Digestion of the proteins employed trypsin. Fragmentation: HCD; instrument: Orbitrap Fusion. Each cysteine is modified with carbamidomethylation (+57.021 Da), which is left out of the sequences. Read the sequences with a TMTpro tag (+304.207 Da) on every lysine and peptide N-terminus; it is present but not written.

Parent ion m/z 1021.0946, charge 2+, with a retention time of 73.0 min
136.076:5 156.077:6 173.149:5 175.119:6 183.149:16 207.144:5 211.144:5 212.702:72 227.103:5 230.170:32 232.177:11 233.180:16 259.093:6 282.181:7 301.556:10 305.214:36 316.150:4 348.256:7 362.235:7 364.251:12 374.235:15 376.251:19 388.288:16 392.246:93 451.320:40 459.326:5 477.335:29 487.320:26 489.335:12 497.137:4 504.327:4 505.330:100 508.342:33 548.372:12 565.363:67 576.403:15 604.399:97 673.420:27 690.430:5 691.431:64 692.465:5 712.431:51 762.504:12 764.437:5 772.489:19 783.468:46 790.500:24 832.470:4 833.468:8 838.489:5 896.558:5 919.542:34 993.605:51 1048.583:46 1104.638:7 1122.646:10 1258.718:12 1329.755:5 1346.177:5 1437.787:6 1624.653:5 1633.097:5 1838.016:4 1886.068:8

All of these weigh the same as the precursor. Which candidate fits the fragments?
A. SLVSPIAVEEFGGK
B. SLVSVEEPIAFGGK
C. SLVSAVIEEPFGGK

SLVSVEEPIAFGGK, choice B.

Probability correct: 99%
Ion assignments:
  183.15 int. PI-CO
  211.14 int. PI
  227.10 int. EP
  259.09 int. EE
  282.18 int. PIA
  305.21 tag ion
  316.15 int. SVE
  364.25 a1
  392.25 b1
  451.32 y1
  477.34 a2
  487.32 b2-H2O
  505.33 b2
  508.34 y2
  565.36 y3
  576.40 a3
  604.40 b3
  673.42 b4-H2O
  691.43 b4
  712.43 y4
  762.50 a5
  772.49 b5-H2O
  783.47 y5
  790.50 b5
  896.56 y6
  919.54 b6
  993.61 y7
  1048.58 b7
  1104.64 y8-H2O
  1122.65 y8
  1258.72 b9
  1329.76 b10
  1437.79 y11